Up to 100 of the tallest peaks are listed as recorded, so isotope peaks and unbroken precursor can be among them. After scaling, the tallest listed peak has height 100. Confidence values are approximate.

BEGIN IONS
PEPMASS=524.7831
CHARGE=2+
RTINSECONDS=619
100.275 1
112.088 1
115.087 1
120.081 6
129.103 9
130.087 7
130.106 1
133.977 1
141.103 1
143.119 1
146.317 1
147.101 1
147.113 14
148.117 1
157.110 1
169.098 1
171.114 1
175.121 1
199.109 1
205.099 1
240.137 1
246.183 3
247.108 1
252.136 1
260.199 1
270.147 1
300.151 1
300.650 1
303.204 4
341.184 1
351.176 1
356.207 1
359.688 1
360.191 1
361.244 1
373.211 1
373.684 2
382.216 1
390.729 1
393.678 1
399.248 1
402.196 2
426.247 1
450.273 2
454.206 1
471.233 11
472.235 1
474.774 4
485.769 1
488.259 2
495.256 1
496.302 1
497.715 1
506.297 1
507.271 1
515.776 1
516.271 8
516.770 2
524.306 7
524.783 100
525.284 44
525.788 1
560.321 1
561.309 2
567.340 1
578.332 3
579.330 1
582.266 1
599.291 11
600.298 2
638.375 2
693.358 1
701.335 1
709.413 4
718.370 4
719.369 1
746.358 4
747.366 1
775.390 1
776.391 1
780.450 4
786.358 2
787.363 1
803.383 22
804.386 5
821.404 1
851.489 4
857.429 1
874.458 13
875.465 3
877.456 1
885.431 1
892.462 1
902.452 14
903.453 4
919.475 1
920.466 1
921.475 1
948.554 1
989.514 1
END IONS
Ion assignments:
147.113,y_1
246.183,y_2
303.204,y_3
450.273,y_4
578.332,y_5
693.358,y_6
892.462,y_8
356.207,b_3
471.233,b_4
599.291,b_5
300.151,b_5(2+)
746.358,b_6
373.684,b_6(2+)
803.383,b_7
402.196,b_7(2+)
902.452,b_8
129.103,y_1-H2O
130.087,y_1-NH3
561.309,y_5-NH3
454.206,b_4-NH3
582.266,b_5-NH3
786.358,b_7-NH3
393.678,b_7-NH3(2+)
885.431,b_8-NH3
718.370,a_6
775.390,a_7
874.458,a_8
515.776,precursor-H2O(2+)
516.271,precursor-NH3(2+)
524.783,precursor(2+)
205.099,int FG
112.088,immonium R-NH3
120.081,immonium F
130.106,y_1-H2O 13C
148.117,y_1 13C
300.650,b_5(2+) 13C
472.235,b_4 13C
516.770,precursor-NH3(2+) 13C
525.284,precursor(2+) 13C
525.788,precursor(2+) 13C2
600.298,b_5 13C
719.369,a_6 13C
747.366,b_6 13C
776.391,a_7 13C
787.363,b_7-NH3 13C
804.386,b_7 13C
875.465,a_8 13C
903.453,b_8 13C
Candidate peptides:
1) RAQDQFGVK: confident
Elemental formula: C45H73N15O14 | Calculated mass: 1047.5461 Da | Precursor mass error: +5.2 ppm | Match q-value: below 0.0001 | Protein match: H(2)/formate:CoB-CoM heterodisulfide,ferredoxin reductase subunit A (hdrA, Q6LWL2) | Taxon: Methanococcus maripaludis | Precursor neutral mass: 1047.552 Da | Order taken from the database: A2-Q3
Probably mixed in: TPAAAAAHIAR (2+), giving y_1 175.121, b_2 199.109, b_3 270.147, b_4 341.184, y_4 496.302, y_5 567.340, y_6 638.375, y_7 709.413, y_8 780.450, y_9 851.489

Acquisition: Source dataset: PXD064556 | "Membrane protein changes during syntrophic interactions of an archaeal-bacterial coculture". The study's record names Nitratidesulfovibrio vulgaris str. Hildenborough and Methanococcus maripaludis S2. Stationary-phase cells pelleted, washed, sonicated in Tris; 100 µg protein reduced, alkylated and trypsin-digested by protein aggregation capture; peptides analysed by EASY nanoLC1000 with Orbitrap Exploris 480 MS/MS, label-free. Experimental condition: material: whole cells; medium: CCMA medium, anaerobic, 37 °C; time: stationary phase. The enzyme used for digestion was trypsin. The fragmentation method was HCD, and the measurements were made on Orbitrap Exploris 480.